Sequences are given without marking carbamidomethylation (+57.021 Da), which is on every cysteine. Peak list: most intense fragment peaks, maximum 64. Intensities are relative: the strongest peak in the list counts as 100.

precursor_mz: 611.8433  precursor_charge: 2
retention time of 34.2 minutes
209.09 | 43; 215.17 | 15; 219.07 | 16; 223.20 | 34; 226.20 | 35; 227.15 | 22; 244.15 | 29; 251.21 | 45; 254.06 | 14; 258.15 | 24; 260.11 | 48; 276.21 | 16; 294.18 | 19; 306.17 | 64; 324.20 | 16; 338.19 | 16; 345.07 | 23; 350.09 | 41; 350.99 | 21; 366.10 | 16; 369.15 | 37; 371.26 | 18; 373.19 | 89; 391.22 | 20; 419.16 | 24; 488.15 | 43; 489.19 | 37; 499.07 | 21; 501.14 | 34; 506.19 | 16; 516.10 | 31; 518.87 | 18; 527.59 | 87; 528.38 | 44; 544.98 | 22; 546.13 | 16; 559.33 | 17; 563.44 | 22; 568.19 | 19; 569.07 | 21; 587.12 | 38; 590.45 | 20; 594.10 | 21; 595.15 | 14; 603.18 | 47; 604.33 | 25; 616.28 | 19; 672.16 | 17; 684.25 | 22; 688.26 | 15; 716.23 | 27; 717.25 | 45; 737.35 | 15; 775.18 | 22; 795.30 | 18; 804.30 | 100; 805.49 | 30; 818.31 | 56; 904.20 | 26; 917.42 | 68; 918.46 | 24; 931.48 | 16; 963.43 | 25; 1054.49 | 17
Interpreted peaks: y2+ +LK (260.11) | y6+ (717.25) | y7+ +S (804.30) | y8+ +L (917.42) | y9+ +H (1054.49) | y9++ (527.59) | y10++ +A (563.44) | b3+ +PAH (306.17) | b4+ +L (419.16) | b5+ +S (506.19) | b9+ (963.43) | b5-H2O+ (488.15) | b7-H2O+ (688.26) | a4+ (391.22) | p-H2O++ (603.18) | y7+ isotope (805.49) | y8+ isotope (918.46)
Best candidate: PAHLSLSQELK
Certainty: 0.99
Mass error: +0.3 ppm
Backbone bonds with an ion: 6 of 10
Protein match: Iron-sulfur cluster assembly protein SufD (sufD, O32165)
Residues: 100-110
Protein's organism: Bacillus subtilis
Precursor neutral mass: 1221.672 Da
Cleavage: one end was not made by the enzyme
Order not fixed by the main ion series: L6-E9, L10-K11

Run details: Source species: Bacillus subtilis subsp. subtilis NCIB 3610 = ATCC 6051 = DSM 10. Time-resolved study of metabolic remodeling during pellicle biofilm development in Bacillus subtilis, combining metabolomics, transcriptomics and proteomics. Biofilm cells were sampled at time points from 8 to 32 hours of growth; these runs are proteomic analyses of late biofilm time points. The sample: strain: NCIB 3610; material: pellicle biofilm cells; time: 28 h. Proteins were subjected to digestion with trypsin. Peptides were fragmented with HCD. Fragments were measured at unit resolution, so match them within 0.5 m/z.